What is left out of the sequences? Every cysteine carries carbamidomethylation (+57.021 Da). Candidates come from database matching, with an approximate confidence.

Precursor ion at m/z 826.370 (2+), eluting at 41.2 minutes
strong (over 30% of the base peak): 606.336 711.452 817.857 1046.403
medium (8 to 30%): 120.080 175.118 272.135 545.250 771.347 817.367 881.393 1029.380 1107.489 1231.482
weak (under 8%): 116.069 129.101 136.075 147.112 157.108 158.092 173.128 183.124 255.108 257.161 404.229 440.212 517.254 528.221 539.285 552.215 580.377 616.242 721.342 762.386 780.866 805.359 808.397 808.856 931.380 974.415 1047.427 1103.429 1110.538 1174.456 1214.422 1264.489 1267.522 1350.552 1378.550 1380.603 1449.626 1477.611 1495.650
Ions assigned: 175.12 y(1), 606.34 y(6), 881.39 y(8), 1107.49 y(10), 1267.52 y(11), 1380.60 y(12), 1495.65 y(13), 272.14 b(2), 545.25 b(4), 771.35 b(6), 931.38 b(7), 1046.40 b(8), 1103.43 b(9), 552.22 b(9)^2, 1174.46 b(10), 1231.48 b(11), 616.24 b(11)^2, 1378.55 b(12), 1477.61 b(13), 157.11 y(1)-H2O, 158.09 y(1)-NH3, 257.16 y(2)-NH3, 404.23 y(3)-NH3, 255.11 b(2)-NH3, 528.22 b(4)-NH3, 1029.38 b(8)-NH3, 517.25 a(4), 1350.55 a(12), 1449.63 a(13), 817.37 precursor-H2O^2, 817.86 precursor-NH3^2, 120.08 imm F
Best match: RDICPECDGAGFVR
Assignment confidence: 99%
Modifications: only the fixed ones
Formula: C67H106N22O23S2
Monoisotopic mass: 1650.7243 Da
Backbone bonds with an ion: 12 of 13
Protein's organism: Pisum sativum
Residues whose order the peaks leave open: P5-E6

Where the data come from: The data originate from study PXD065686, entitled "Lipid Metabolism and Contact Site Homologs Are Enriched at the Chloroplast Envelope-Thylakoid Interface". The sample is from Lathyrus oleraceus. The peptides result from digestion with trypsin. The measurements were made on Orbitrap Eclipse.